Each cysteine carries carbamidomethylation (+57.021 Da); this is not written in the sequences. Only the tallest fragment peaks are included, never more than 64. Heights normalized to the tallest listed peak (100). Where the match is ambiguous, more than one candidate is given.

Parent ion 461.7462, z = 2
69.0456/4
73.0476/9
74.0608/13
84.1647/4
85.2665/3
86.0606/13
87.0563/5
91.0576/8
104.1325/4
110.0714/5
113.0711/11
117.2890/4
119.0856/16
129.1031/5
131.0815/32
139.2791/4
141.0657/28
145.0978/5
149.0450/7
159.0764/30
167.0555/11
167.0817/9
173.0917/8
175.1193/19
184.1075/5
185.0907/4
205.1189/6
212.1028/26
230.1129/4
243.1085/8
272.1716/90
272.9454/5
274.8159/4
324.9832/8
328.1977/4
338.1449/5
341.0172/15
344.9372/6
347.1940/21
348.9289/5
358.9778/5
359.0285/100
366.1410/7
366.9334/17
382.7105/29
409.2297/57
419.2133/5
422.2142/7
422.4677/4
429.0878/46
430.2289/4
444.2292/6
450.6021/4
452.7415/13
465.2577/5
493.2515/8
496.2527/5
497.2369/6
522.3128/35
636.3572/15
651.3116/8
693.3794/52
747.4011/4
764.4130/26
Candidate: GTAGNIHPR, probability 0.99
Share of listed intensity explained: 58%
Backbone bonds with an ion: 7 of 8
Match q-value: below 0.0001
Neutral mass: 921.478 Da
Order not shown by the fragments: G1-T2
Fragment assignments: 272.1716 -> y_2, 409.2297 -> y_3, 693.3794 -> y_6, 522.3128 -> y_4, 131.0815 -> a_2, 159.0764 -> b_2, 382.7105 -> y_7²⁺, 141.0657 -> b_2-H2O, 212.1028 -> b_3-H2O, 764.4130 -> y_7, 347.1940 -> y_6²⁺, 175.1193 -> y_1, 636.3572 -> y_5, 74.0608 -> imm. T, 452.7415 -> p-H2O²⁺, 243.1085 -> int. AGN, 651.3116 -> b_7, 173.0917 -> int. TA, 422.2142 -> int. GNIH, 497.2369 -> b_6-NH3, 87.0563 -> imm. N, 145.0978 -> int. TA-CO, 110.0714 -> imm. H, 496.2527 -> b_6-H2O, 230.1129 -> b_3

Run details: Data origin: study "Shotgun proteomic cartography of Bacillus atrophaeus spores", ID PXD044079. Species: Bacillus atrophaeus ATCC 9372. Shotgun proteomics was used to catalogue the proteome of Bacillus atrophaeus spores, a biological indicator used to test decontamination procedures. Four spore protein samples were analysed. Recorded for this sample: strain: ATCC 9372; material: spores; extract: SDS-PAGE single band, trypsin digest. Proteins were proteolysed with trypsin. Spectra were acquired on Q Exactive HF.